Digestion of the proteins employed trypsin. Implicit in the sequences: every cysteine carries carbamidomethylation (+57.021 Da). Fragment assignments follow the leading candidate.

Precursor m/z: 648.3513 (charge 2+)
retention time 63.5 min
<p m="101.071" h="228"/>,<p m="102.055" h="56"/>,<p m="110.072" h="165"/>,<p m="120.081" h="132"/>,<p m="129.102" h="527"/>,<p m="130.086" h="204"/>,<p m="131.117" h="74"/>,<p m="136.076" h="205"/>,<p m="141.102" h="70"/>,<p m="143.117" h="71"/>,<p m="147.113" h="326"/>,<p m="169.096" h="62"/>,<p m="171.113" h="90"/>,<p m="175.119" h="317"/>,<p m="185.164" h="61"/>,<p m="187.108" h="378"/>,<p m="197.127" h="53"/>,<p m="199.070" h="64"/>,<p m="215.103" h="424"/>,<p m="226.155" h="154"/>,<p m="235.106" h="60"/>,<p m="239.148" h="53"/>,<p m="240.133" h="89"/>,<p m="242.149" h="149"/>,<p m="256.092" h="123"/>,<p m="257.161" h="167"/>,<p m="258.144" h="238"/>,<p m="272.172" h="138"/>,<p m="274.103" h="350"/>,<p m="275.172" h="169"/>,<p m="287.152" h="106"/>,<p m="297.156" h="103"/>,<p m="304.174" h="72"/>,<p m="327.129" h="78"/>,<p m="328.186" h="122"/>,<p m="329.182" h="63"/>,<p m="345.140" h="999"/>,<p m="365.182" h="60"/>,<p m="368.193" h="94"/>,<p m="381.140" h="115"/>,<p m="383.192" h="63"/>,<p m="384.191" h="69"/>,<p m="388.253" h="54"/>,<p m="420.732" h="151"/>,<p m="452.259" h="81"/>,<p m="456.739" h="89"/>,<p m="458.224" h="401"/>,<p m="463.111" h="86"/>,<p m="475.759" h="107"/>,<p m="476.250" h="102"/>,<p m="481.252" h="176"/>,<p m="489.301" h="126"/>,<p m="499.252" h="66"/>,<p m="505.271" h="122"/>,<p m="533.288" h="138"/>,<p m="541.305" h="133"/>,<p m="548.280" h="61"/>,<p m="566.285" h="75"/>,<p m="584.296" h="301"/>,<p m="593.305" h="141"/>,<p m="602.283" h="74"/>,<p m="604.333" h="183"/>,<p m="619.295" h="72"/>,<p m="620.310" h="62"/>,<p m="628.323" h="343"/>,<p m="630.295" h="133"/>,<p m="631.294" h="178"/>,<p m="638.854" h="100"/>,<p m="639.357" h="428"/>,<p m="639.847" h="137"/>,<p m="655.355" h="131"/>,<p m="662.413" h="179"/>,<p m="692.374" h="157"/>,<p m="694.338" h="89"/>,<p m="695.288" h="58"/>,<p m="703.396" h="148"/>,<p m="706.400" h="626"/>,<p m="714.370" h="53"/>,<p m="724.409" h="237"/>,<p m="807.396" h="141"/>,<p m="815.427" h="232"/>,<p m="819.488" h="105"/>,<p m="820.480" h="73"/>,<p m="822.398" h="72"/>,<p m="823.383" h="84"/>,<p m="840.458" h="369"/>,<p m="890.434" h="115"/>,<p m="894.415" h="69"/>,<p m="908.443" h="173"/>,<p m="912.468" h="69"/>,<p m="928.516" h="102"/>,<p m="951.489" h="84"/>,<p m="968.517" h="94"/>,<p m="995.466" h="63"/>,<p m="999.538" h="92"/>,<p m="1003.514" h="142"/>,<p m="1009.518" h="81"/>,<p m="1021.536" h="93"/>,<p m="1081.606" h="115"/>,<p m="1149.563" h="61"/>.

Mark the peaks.
y1 at 147.113; y2 at 275.172; y3 at 388.253; y4 at 489.301; y5 at 604.333; y6 at 703.396; y7 at 840.458; y7^2 at 420.732; y8 at 968.517; y9 at 1081.606; y9^2 at 541.305; b2 at 215.103; b3 at 328.186; b5 at 593.305; b5^2 at 297.156; b6 at 692.374; b7 at 807.396; b8 at 908.443; b9 at 1021.536; y1-H2O at 129.102; y1-NH3 at 130.086; y2-H2O at 257.161; y2-NH3 at 258.144; y8-NH3 at 951.489; y8-H2O^2 at 475.759; y8-NH3^2 at 476.250; b8-H2O at 890.434; b9-H2O at 1003.514; a2 at 187.108; parent-NH3^2 at 639.847; DTIQ internal at 458.224; Q immonium at 101.071; H immonium at 110.072

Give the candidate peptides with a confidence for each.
{"DVLQHVDTIQK": "99%"}

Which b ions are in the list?
b2, b3, b5, b6, b7, b8 and b9.